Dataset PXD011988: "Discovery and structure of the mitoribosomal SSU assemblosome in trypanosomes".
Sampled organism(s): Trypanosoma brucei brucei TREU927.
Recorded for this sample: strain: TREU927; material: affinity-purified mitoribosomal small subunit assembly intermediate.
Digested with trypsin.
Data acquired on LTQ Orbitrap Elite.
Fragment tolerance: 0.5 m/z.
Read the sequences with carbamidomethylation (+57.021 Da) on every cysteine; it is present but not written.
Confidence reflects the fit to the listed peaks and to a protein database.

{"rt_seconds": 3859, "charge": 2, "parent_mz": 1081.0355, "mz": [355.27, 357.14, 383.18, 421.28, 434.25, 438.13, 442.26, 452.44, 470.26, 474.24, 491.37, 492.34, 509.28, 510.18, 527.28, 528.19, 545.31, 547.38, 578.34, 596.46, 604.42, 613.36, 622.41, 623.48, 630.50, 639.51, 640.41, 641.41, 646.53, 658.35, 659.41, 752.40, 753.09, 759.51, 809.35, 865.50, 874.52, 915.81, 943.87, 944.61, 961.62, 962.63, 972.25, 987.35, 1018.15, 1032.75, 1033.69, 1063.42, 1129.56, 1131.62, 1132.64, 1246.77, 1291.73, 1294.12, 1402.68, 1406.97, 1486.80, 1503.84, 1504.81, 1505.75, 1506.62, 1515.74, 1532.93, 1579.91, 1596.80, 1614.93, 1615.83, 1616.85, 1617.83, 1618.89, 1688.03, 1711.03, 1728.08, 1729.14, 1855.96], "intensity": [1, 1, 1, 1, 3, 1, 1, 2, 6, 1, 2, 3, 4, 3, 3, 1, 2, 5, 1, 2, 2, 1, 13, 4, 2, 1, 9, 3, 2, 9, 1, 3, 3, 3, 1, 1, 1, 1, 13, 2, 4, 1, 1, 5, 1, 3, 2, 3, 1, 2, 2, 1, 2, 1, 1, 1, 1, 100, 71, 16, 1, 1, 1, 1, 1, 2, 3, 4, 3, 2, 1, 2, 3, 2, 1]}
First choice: STSPTAIPCDVASDLVIQMR
Confidence in the match: 0.99
Also possible: none
PTMs: only the fixed ones | Monoisotopic mass: 2160.0555 Da | Mass error: +0.4 ppm | Cleavages seen: 13 of 19 | Source protein: Uncharacterized protein (Tb11.18.0009, Q386U1) | Residues: 411-430 | Order not fixed by the main ion series: S1-T2, P4-A6, P8-D10, M19-R20
Explained peaks: y3 (434.25), y4 (547.38), y5 (646.53), y6 (759.51), y7 (874.52), y8 (961.62), y9 (1032.75), y10 (1131.62), y13 (1503.84), y13²⁺ (752.40), y14 (1616.85), y17²⁺ (943.87), y18²⁺ (987.35), b6 (545.31), b7 (658.35), b11 (1129.56), b14 (1402.68), b15 (1515.74), b17 (1728.08), b18 (1855.96), b6-H2O (527.28), b7-H2O (640.41), b6-H2O M+1 (528.19), b7 M+1 (659.41), y8 M+1 (962.63), y9 M+1 (1033.69), y10 M+1 (1132.64), y13 M+1 (1504.81), y14 M+1 (1617.83), b17 M+1 (1729.14)